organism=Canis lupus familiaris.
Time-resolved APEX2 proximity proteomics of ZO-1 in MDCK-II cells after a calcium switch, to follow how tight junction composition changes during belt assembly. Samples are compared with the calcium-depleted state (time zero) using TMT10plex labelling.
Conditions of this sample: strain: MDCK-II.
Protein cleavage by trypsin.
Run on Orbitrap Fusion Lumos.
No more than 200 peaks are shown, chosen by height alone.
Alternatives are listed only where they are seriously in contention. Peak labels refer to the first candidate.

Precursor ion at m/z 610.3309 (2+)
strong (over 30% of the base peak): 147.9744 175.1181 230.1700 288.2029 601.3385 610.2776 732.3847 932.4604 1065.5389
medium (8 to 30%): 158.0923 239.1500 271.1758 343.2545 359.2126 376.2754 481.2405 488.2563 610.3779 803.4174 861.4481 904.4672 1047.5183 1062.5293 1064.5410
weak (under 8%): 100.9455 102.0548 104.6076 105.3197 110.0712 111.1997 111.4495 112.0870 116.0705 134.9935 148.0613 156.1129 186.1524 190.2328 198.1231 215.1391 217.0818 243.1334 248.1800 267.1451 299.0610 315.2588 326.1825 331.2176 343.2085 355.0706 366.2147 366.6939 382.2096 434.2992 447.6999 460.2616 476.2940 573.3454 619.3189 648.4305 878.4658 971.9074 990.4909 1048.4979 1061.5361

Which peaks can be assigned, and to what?
mz,ion
175.1181,y1
288.2029,y2
619.3189,y5
861.4481,y7
359.2126,b1
488.2563,b2
601.3385,b3
732.3847,b4
803.4174,b5
932.4604,b6
158.0923,y1-NH3
271.1758,y2-NH3
331.2176,a1
460.2616,a2
573.3454,a3
904.4672,a6
215.1391,int EL-CO
243.1334,int EL
102.0548,immonium E
112.0870,immonium R-NH3
230.1700,whole tag

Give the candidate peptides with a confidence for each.
[+229.1629]-EELMAELR
Certainty: secure
Alternatives: none in contention

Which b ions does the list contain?
b1, b2, b3, b4, b5 and b6.

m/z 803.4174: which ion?
Assignment for m/z 803.4174: b5, i.e. the first 5 residues (EELMA), charge 1+.